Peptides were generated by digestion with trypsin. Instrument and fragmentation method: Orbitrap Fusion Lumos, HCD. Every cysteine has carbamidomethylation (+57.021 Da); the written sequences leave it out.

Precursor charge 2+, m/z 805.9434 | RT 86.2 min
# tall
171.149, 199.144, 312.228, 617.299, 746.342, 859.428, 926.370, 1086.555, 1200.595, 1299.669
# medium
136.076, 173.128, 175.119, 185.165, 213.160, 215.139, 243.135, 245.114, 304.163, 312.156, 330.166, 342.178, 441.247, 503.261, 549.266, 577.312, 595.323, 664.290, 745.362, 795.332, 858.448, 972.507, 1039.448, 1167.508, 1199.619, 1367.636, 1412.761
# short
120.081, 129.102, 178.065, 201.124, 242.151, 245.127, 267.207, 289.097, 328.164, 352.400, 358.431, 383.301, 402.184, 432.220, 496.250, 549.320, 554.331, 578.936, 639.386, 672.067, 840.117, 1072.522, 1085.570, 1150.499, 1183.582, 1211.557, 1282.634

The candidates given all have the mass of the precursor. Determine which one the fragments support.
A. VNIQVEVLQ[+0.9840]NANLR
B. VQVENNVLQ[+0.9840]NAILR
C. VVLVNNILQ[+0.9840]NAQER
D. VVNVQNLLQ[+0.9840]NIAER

Best fit: C
How many b and y ions does each candidate match? 2 for A, 1 for B, 15 for C and 5 for D.

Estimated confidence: good
Also possible: VVLVNNILQN[+0.9840]AQER: speculative
Annotation, taking the likeliest candidate: 859.428 = y7 | 1200.595 = y10 | 199.144 = b2 | 312.228 = b3 | 1086.555 = y9 | 171.149 = a2 | 746.342 = y6 | 1299.669 = y11 | 617.299 = y5 | 972.507 = y8 | 1412.761 = y12 | 175.119 = y1 | 185.165 = int. VL-CO | 213.160 = int. VL | 243.135 = int. LQ[+0.9840] | 215.139 = int. LQ[+0.9840]-CO | 441.247 = int. LVNN | 503.261 = y4 | 342.178 = int. NNI | 304.163 = y2 | 328.164 = int. VNN | 1282.634 = y11-NH3 | 1183.582 = y10-NH3 | 639.386 = b6 | 432.220 = y3